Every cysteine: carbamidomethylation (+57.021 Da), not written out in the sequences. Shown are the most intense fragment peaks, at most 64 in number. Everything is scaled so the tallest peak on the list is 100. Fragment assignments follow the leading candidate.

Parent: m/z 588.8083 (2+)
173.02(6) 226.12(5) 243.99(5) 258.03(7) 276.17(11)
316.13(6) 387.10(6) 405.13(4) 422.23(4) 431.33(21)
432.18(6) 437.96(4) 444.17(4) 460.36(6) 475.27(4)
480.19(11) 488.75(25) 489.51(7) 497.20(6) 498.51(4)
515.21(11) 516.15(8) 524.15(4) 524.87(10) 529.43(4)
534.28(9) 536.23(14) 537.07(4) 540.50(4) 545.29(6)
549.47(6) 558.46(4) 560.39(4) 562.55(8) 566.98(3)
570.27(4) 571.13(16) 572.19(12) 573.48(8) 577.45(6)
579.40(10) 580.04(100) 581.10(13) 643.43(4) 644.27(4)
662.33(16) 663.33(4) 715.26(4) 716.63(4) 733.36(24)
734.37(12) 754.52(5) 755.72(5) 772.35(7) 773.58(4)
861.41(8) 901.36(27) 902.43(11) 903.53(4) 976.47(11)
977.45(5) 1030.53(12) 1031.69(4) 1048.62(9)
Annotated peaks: 580.04 prec-H2O^2 | 901.36 b8 | 488.75 y8^2 | 733.36 y6 | 431.33 y7^2 | 662.33 y5 | 1030.53 b9 | 734.37 y6 isotope | 902.43 b8 isotope | 515.21 b5 | 276.17 y2 | 976.47 y8 | 534.28 y4 | 861.41 y7 | 772.35 b7 | 316.13 b3 | 173.02 a2 | 545.29 y9^2 | 497.20 b5-H2O | 754.52 b7-H2O | 977.45 y8 isotope | 715.26 y6-H2O | 644.27 y5-H2O | 444.17 b4 | 405.13 y3 | 663.33 y5 isotope | 1031.69 b9 isotope | 643.43 b6
Likeliest peptide: SLDKAKEEEK
ID confidence: confident
Also possible: -
Share of listed intensity explained: 61%
Measured neutral mass: 1175.602 Da

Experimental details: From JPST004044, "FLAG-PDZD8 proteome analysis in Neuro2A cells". Taxonomy: Mus musculus. FLAG immunopurification from whole cell extracts, SDS-PAGE with silver staining, shotgun LC-MS/MS on an LTQ Orbitrap. The sample: strain: Neuro2A; material: cells; extract: FLAG immunoprecipitate. The proteins were cleaved with trypsin. Measurements were performed with LTQ Orbitrap as the instrument. Fragments were measured at unit resolution, so match them within 0.5 m/z.